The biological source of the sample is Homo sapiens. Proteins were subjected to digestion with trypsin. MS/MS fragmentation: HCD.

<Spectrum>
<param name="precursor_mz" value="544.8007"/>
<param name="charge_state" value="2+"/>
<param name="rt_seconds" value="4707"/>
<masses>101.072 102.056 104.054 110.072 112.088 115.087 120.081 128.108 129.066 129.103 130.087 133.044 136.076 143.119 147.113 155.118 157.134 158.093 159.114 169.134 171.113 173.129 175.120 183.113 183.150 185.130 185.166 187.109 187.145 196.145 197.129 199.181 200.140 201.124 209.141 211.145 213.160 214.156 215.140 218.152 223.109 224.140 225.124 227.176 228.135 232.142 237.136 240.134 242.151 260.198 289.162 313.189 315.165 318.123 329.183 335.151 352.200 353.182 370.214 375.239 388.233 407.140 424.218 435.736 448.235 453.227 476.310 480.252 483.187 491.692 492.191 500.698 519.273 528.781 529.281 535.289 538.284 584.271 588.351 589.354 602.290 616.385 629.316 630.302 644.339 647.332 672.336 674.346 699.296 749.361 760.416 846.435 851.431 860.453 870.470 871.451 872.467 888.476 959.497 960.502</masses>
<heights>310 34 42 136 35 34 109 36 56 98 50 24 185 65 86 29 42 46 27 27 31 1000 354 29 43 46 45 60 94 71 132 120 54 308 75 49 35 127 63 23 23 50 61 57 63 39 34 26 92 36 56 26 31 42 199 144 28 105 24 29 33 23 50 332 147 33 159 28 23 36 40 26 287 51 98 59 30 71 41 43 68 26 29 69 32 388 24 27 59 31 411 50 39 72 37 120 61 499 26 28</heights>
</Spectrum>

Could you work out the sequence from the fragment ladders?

The precursor appears at m/z 544.8007 with charge 2+; its neutral mass is 1087.587 Da.

Starting from water plus a proton (19.018), the y series reads from the C-terminus:
y1 175.120: +156.102 = R
y2 335.151: +160.031 = C(+57.02)
y3 448.235: +113.084 = L/I
y4 519.273: +71.038 = A
y5 647.332: +128.059 = Q
y6 760.416: +113.084 = L/I
y7 888.476: +128.060 = Q
The last y ion falls 200.12 short of MH+, which corresponds to tentatively L/I + S, or T + V, order unknown

b ladder from the N-terminus, baseline proton = 1.007:
b2 201.124: +200.117 = tentatively L/I + S, or T + V, order unknown
b3 329.183: +128.059 = Q

These singly charged ions give only part of the sequence: {200.117}QLQALC[+57.0215]R. Mass does not tell L from I, so L stands for either.

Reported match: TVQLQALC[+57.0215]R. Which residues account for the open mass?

200.117 Da is TV, whose residues add up to 200.116.
The peptide's calculated mass is 1087.581 Da.

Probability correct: 99%
Fragment ions: y1 175.120 | y2 335.151 | y3 448.235 | y4 519.273 | y5 647.332 | y6 760.416 | y7 888.476 | b2 201.124 | b3 329.183 | y1-NH3 158.093 | y2-NH3 318.123 | y5-NH3 630.302 | y7-NH3 871.451 | b2-H2O 183.113 | a2 173.129 | int(AL-CO) 157.134 | int(AL) 185.130 | int(VQ-CO) 200.140 | int(QL-CO) 214.156 | int(VQ) 228.135 | int(QL) 242.151 | int(LQA) 313.189 | imm. Q 101.072 | imm. R-NH3 112.088 | imm. C(cam) 133.044